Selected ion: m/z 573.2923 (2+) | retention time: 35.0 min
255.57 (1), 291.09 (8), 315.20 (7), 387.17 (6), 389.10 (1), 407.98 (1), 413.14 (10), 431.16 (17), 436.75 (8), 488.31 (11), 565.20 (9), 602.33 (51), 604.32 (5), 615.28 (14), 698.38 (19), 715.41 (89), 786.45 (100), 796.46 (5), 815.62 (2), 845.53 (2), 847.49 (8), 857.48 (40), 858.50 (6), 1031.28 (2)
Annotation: 431.16 b4, 602.33 y5, 698.38 y6-NH3, 715.41 y6, 786.45 y7
Candidates, best first:
1. [Acetyl]-MDAALNEALR (high)
PTMs: acetylation on the N-terminus; Calculated monoisotopic mass: 1144.5547 Da; Explained intensity: 66%

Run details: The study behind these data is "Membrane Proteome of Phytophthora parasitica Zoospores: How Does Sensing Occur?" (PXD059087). Origin (species): Phytophthora nicotianae. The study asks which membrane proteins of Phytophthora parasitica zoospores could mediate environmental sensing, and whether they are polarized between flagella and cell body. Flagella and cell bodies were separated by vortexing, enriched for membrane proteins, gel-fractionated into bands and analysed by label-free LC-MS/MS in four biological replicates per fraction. Recorded for this sample: material: zoospore flagella membrane fraction; time: zoospore stage; medium: V8 liquid medium, then 2% water agar for 7 days, zoospores released in water; extract: membrane-enriched (Mem-PER), SDS-PAGE gel band in-gel tryptic digest. Proteins were digested with trypsin. Mass spectrometer: timsTOF Pro.